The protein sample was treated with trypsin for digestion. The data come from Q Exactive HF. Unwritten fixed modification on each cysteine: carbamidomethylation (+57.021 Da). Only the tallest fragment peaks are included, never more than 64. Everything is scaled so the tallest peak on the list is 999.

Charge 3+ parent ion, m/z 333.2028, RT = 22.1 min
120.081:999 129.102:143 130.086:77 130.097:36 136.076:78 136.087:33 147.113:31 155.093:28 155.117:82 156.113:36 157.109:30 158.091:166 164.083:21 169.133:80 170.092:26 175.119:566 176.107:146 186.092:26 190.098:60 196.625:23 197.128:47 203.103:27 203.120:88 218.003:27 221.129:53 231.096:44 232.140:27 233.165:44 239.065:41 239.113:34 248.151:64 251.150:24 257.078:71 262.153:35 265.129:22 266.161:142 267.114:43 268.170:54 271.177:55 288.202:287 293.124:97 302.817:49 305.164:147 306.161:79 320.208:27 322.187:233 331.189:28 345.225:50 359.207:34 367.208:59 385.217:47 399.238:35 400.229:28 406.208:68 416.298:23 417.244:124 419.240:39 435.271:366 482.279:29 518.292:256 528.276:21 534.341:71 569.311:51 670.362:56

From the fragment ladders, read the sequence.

At charge 3+, a precursor m/z of 333.2028 gives a neutral mass of 996.587 Da.

Stepping through the y ions from the C-terminus, beginning from water plus a proton (19.018):
y1 175.119: +156.101 = R
y2 322.187: +147.068 = F
y3 435.271: +113.084 = L/I
y4 534.341: +99.070 = V
Delta (MH+ - last y): 463.25 = an unassigned stretch

b ions in order from the N-terminus, measured from a proton (1.007):
b2 266.161: +265.154 = maybe H + K; order not shown
b3 367.208: +101.047 = T

The complement of y 534.341 lies 97.05 from b 367.208: P

The steps fix <gap 265.154>TPVLFR, where a mass stands for residues that they leave open. L is written for L/I.

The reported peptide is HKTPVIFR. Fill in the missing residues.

The gap of 265.154 is HK, calculated 265.154.
Total: 996.587 Da calculated, 996.587 Da from the precursor.

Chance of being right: 0.99
Annotated peaks:
* 120.08 = imm. F
* 157.11 = y1-H2O
* 158.09 = y1-NH3
* 169.13 = int. PV-CO
* 175.12 = y1
* 197.13 = int. PV
* 248.15 = b2-H2O
* 266.16 = b2
* 322.19 = y2
* 367.21 = b3
* 435.27 = y3
* 534.34 = y4